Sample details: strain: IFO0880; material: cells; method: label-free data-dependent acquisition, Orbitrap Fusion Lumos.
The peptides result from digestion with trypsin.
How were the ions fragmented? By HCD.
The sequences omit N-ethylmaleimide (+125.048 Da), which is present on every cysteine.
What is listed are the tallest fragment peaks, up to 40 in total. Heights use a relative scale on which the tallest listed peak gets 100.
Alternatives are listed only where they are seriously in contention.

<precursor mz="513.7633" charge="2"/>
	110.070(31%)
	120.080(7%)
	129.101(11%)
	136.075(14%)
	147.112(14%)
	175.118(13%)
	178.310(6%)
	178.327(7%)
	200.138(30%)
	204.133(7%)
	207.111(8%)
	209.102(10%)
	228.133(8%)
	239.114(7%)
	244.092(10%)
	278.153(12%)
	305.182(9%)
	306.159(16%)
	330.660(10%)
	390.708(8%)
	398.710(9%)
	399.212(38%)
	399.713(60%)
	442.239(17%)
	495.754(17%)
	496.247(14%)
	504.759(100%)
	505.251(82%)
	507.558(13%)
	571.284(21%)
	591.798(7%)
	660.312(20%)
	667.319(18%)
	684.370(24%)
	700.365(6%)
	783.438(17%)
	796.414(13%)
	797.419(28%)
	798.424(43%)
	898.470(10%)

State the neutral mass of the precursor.
With 1.00728 as the proton mass, (m/z − 1.00728) × 2 = 1025.512 Da.

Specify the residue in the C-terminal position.
Lysine [K].

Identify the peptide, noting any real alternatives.
QDVLEHTGK
How sure: very high
Other possibilities: none found

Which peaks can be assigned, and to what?
147.11 (y1) | 204.13 (y2) | 305.18 (y3) | 442.24 (y4) | 571.28 (y5) | 684.37 (y6) | 783.44 (y7) | 898.47 (y8) | 244.09 (b2) | 129.10 (y1-H2O) | 504.76 (precursor-H2O^2) | 505.25 (precursor-NH3^2) | 239.11 (int HT) | 110.07 (imm(H))

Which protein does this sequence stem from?
U3 snoRNP-associated protein Rrp9 (Rt10032_c09g3933, A0A511KJ56, Rhodotorula toruloides), residues 150 to 158 (shared; other genes: 2).

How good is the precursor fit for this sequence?
The error is -2.1 ppm, given a calculated m/z of 513.7644.

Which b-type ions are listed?
b2.